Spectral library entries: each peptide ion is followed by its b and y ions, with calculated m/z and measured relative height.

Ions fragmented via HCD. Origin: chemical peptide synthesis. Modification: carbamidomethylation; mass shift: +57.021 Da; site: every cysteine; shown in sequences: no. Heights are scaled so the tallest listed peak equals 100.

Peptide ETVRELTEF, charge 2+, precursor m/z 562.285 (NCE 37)
166.0863 100 y1
231.0975 11 b2
486.2671 10 b4
615.3097 21 b5
728.3937 25 b6
794.4043 14 y6
829.4414 28 b7
893.4727 15 y7
958.4840 36 b8

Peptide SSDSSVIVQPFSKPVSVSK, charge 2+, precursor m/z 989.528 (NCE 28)
234.1448 20 y2
333.2133 5 y3
377.1303 5 b4
420.2453 15 y4
464.1623 10 b5
563.2308 25 b6
616.3665 30 y6
676.3148 30 b7
708.4165 15 y13^2+
757.9507 5 y14^2+
775.3832 20 b8
844.9827 10 y16^2+
903.4418 15 b9
1075.6146 100 y10
1203.6732 30 y11
1302.7416 35 y12
1415.8257 20 y13

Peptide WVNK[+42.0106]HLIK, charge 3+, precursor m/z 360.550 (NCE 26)
147.1128 61 y1
255.6736 4 y4^2+
260.1969 31 y2
286.1550 5 b2
340.7263 14 y5^2+
354.1848 2 b5^2+
373.2809 22 y3
397.7478 64 y6^2+
400.1979 4 b3
410.7269 2 b6^2+
447.2820 100 y7^2+
467.2689 4 b7^2+
510.3398 33 y4
680.4454 33 y5
707.3624 2 b5
794.4883 43 y6

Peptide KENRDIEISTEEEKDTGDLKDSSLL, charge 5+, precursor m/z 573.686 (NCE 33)
132.1019 100 y1
245.1860 5 y2
258.1448 2 b2
322.1616 6 b5^2+
378.7036 4 b6^2+
443.2249 20 b7^2+
499.7669 16 b8^2+
534.2770 4 y5
543.2829 7 b9^2+
593.8068 5 b10^2+
606.2902 5 b15^3+
639.9727 2 b16^3+
643.3158 4 b5
658.3281 9 b11^2+
658.9799 1 b17^3+
697.3222 13 b18^3+
722.8494 7 b12^2+
735.0169 4 b19^3+
741.3689 2 y20^3+
756.3999 2 b6
787.3707 6 b13^2+
816.0575 6 b21^3+
851.4182 3 b14^2+
885.4424 7 b7
908.9316 3 b15^2+
998.5266 4 b8
1045.4796 13 b18^2+
1102.0217 7 b19^2+
1111.5497 3 y20^2+

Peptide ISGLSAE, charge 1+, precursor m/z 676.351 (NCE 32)
148.0604 29 y1
201.1234 28 b2
219.0975 18 y2
258.1448 100 b3
306.1296 29 y3
371.2289 17 b4
419.2137 8 y4
458.2609 8 b5
476.2351 4 y5
529.2980 13 b6
563.2672 8 y6